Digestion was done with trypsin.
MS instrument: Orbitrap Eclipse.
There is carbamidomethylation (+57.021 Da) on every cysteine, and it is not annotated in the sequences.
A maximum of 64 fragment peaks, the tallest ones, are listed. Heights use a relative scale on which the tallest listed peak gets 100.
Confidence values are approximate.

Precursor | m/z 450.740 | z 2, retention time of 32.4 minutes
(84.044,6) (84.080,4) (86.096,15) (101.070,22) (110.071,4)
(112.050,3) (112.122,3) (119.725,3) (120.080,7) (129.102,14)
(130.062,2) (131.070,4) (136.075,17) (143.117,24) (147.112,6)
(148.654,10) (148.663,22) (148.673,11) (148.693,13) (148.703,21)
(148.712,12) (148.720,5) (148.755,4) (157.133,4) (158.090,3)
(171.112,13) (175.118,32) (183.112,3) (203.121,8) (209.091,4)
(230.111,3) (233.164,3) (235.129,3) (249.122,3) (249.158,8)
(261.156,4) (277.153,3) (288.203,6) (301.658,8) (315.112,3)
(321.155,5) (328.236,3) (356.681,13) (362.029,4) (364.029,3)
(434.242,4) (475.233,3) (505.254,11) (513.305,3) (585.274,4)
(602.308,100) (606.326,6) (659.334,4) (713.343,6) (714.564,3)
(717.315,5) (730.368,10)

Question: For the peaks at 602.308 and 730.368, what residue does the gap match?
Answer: The difference is 128.060, which corresponds to glutamine (Q), residue mass 128.059.

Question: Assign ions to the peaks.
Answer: 84.044 immonium Q-NH3; 86.096 immonium L/I; 101.070 immonium Q; 143.117 a2; 158.090 y1-NH3; 171.112 b2; 175.118 y1; 288.203 y2; 301.658 y5²⁺; 315.112 PGC internal; 505.254 y4; 585.274 y5-NH3; 602.308 y5; 713.343 y6-NH3; 730.368 y6

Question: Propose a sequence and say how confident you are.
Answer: GLQPGCLR, 98%